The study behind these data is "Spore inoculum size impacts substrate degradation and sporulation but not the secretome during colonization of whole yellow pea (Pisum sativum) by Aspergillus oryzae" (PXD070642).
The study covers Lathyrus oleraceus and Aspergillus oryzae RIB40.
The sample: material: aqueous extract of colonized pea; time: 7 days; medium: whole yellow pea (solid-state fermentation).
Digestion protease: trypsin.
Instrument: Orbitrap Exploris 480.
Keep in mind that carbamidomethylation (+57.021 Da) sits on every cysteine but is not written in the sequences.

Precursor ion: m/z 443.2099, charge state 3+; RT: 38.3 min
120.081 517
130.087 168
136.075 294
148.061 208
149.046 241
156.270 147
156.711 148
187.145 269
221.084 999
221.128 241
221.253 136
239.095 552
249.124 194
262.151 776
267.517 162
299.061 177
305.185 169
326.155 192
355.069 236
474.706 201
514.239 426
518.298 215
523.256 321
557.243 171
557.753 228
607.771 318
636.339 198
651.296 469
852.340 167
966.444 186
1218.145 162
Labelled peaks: 120.081 imm. F, 187.145 a2, 262.151 y2, 326.155 y5 2+, 474.706 y7-H2O 2+, 514.239 y4, 557.243 y8 2+, 607.771 y9 2+, 651.296 y5
Shortlist:
1) ITFEWHHDSR (very high)
Modified residues: none
Precursor error: -2.0 ppm
Backbone bonds with an ion: 5 of 9
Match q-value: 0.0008
Precursor neutral mass: 1326.608 Da
Order not shown by the fragments: F3-W5, H7-D8, S9-R10